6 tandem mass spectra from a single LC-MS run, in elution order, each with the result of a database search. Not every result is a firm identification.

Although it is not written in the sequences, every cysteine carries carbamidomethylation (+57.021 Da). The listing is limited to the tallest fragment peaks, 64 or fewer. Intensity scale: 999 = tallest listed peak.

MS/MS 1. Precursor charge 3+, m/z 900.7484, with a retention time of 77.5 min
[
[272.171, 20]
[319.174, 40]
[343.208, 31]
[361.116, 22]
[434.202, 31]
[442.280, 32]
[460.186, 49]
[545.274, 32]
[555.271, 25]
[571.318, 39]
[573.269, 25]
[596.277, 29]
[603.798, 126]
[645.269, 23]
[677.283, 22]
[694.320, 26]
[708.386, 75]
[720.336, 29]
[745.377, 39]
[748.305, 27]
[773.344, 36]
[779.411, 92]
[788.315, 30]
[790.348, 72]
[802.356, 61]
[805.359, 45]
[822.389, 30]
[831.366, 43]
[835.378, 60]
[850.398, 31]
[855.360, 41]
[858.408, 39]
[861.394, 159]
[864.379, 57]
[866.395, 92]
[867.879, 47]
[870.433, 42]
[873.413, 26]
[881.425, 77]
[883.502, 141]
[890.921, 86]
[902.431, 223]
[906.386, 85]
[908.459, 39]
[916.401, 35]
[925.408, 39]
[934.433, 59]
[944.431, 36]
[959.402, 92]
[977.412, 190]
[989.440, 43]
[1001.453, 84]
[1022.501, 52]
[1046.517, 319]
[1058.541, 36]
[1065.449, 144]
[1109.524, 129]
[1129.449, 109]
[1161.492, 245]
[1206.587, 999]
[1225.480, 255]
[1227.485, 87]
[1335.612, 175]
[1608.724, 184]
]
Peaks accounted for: 272.17 y2, 343.21 y3, 442.28 y4, 555.27 y10^2, 571.32 y5, 603.80 y11^2, 708.39 y6, 779.41 y7, 866.40 y26^3, 906.39 b10, 908.46 y8, 959.40 b11-H2O, 977.41 b11, 1022.50 y9, 1109.52 y10, 1206.59 y11, 1335.61 y12, 1608.72 y15
Top candidate: TPAGGSCFAGALGSEEPSNEAHEVAPR via the M+2 peak
P(correct): 0.99
Modified residues: only the fixed ones
Chemical formula: C112H172N34O42S
From protein: Histone deacetylase HDAC5 (TGRH88_036800, A0A7J6K8X3)

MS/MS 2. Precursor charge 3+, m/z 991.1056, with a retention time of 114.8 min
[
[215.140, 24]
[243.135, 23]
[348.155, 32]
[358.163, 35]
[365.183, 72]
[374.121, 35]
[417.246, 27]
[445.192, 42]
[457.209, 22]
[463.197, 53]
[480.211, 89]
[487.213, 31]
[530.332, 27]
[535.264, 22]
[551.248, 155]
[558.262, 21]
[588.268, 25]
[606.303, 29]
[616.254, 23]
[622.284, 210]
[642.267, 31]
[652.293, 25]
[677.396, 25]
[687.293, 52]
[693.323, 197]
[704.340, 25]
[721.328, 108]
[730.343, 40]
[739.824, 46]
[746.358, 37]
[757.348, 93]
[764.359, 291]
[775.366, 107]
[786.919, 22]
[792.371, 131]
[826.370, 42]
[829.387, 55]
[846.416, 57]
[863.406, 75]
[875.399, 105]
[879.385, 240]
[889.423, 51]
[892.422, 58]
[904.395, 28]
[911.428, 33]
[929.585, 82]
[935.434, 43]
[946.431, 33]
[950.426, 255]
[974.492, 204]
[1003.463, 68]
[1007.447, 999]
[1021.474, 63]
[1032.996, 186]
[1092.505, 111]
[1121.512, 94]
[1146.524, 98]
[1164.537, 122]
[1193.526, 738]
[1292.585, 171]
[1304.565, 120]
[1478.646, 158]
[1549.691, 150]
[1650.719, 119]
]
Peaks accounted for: 215.14 a2, 243.14 b2, 348.16 y2-NH3, 358.16 b3, 365.18 y2, 374.12 internal EDE, 480.21 y3, 487.21 b4, 535.26 internal PHTAQ, 551.25 y4, 588.27 y11-H2O^2, 606.30 internal PHTAQA, 616.25 b5, 622.28 y5, 652.29 y12-H2O^2, 687.29 b6, 693.32 y6, 739.82 b14^2, 746.36 y7-H2O, 764.36 y7, 879.39 y8, 904.40 y17^2, 950.43 y9, 1007.45 y10, 1146.52 b11-H2O, 1164.54 b11, 1193.53 y11, 1292.59 b12, 1304.57 y12-NH3, 1478.65 b14, 1549.69 b15, 1650.72 b16
Top candidate: LEDEEAAPHTAQADATQWGADAAAADW[Dioxidation]K
P(correct): 0.90
Modified residues: dioxidation on W27
Chemical formula: C126H183N35O49
From protein: Small ribosomal subunit protein uS2 (Q8MPF7)

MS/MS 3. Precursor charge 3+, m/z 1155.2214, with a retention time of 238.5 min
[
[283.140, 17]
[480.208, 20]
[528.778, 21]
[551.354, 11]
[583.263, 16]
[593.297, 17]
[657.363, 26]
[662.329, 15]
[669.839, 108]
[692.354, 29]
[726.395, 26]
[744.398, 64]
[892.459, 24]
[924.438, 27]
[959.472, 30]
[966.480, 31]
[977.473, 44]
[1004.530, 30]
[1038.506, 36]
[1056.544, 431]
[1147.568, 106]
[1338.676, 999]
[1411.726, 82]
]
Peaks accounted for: 283.14 internal PGGA, 480.21 b4, 528.78 y10^2, 593.30 b5, 657.36 y6, 669.84 y14^2, 692.35 b6, 726.40 y15^2, 744.40 y7, 959.47 y9, 1038.51 y20-NH3^2, 1056.54 y10, 1338.68 y14
Top candidate: STQYLVEYQQEFMFSELPGGAPSQSPSQAVR via the M+2 peak
P(correct): 0.85
Alternative assignments: other (prob. 0.15)
Modified residues: none
Chemical formula: C153H229N39O51S
From protein: RuvB-like helicase (BN1205_082720, B9PTV9)

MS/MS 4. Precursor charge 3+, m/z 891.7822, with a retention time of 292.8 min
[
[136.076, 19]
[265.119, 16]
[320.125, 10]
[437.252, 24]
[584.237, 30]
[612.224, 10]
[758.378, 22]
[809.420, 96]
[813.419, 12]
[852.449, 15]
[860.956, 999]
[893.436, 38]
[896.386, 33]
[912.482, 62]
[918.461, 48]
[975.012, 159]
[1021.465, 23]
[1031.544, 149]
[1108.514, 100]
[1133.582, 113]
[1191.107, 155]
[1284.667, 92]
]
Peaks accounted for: 136.08 immonium Y, 265.12 a2, 320.13 internal N[Deamidated]GF, 437.25 y3, 584.24 a5, 612.22 b5, 809.42 y7, 852.45 y15-NH3^2, 860.96 y15^2, 918.46 y16^2, 975.01 y17^2, 1031.54 y18^2, 1108.51 y10, 1133.58 y20^2, 1191.11 y21^2
Top candidate: YEN[Deamidated]GFILDPFVLRPSDSVADVYR
P(correct): 0.90
Modified residues: deamidation on N3
Chemical formula: C123H181N29O38
From protein: Inosine-5'-monophosphate dehydrogenase (Q4VRV8)

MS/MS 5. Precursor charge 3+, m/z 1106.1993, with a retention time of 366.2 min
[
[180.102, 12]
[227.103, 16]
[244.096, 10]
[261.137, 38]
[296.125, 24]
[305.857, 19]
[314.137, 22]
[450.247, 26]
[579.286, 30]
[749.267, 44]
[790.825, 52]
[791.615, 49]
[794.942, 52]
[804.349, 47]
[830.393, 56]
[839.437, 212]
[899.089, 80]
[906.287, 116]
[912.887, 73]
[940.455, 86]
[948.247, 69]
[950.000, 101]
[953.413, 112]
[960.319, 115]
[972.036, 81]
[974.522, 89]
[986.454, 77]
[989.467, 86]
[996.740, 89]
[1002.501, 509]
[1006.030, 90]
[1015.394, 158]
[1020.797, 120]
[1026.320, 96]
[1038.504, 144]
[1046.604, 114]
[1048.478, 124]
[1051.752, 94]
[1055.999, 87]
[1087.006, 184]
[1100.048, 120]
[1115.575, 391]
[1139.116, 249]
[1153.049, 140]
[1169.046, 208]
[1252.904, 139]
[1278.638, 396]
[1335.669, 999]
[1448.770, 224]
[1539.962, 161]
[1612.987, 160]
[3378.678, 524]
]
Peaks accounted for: 450.25 y3, 579.29 y4, 804.35 b14-H2O^2, 839.44 y6, 1002.50 y7, 1115.58 y8, 1278.64 y9, 1335.67 y10, 1448.77 y11
Top candidate: LM[Oxidation]DETNKFTDTPESLELGYLYFLEQFR via the M+1 peak
P(correct): 0.75
Alternative assignments: LM[Oxidation]DETN[Deamidated]KFTDTPESLELGYLYFLEQFR (prob. 0.10)
A deamidated peptide is hard to tell from a heavier isotope of the unmodified one.
From protein: Exportin 7, putative (BN1205_053090, B9PYV2)

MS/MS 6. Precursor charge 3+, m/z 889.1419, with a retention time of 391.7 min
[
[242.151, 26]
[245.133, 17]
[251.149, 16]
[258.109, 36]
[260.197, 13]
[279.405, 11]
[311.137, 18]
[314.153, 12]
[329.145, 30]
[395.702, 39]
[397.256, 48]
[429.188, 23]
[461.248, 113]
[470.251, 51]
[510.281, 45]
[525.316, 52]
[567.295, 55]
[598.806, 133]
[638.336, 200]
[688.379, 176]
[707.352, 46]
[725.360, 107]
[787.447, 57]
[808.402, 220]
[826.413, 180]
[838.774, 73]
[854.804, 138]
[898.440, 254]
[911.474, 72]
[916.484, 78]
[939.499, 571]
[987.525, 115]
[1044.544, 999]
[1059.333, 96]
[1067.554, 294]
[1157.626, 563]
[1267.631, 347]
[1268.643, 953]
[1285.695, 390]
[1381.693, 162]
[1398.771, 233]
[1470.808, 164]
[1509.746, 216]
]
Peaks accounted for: 260.20 y2, 314.15 b2-H2O, 688.38 y12-H2O^2, 787.45 b6, 826.41 b13^2, 916.48 b7, 939.50 b15^2, 1044.54 b8, 1067.55 y18^2
Top candidate: LW[Dioxidation]SIVREQNNNKHILQEGDVIK
P(correct): 0.35
Alternative assignments: other (prob. 0.65)

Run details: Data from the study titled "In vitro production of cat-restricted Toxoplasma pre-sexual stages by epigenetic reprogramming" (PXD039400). Species listed for the study: Homo sapiens and Toxoplasma gondii RH. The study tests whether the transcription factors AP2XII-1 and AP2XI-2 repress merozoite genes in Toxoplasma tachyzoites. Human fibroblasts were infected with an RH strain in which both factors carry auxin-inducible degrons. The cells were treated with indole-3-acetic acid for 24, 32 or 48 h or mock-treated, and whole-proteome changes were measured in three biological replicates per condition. The sample: strain: RH AP2XII-1 mAID / AP2XI-2 mAID; material: infected human foreskin fibroblast cells; genotype: AP2XII-1 and AP2XI-2 conditional double knockdown (auxin-inducible degron); treatment: indole-3-acetic acid (AP2 depletion); time: 48 h; medium: DMEM with 10% fetal bovine serum. The proteins had been digested by trypsin. Data were collected on Q Exactive HF.